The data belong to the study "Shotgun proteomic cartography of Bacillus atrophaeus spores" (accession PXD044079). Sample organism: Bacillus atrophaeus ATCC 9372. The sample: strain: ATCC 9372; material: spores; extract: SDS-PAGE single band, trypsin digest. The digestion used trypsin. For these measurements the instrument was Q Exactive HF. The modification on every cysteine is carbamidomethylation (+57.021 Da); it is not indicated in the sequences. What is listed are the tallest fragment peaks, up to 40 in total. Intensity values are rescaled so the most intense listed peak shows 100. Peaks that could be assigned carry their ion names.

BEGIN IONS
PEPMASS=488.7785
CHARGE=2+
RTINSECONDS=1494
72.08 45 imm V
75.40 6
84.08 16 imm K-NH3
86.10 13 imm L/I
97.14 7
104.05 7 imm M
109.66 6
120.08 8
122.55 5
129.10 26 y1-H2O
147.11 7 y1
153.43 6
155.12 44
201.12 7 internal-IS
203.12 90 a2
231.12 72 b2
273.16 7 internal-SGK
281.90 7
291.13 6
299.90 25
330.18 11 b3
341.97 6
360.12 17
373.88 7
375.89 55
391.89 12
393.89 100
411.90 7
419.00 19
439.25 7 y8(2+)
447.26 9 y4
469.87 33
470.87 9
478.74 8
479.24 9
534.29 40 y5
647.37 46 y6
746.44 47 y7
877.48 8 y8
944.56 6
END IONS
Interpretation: VMVISGKDK
Assignment confidence: very strong, 99%
Theoretical neutral mass: 975.5423 Da | Explained intensity: 53% | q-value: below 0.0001 | Source protein: Large ribosomal subunit protein uL24 (rplX, A0ABM5M3N0) | Protein's organism: Bacillus atrophaeus | Neutral mass: 975.542 Da | Order not fixed by the main ion series: G6-D8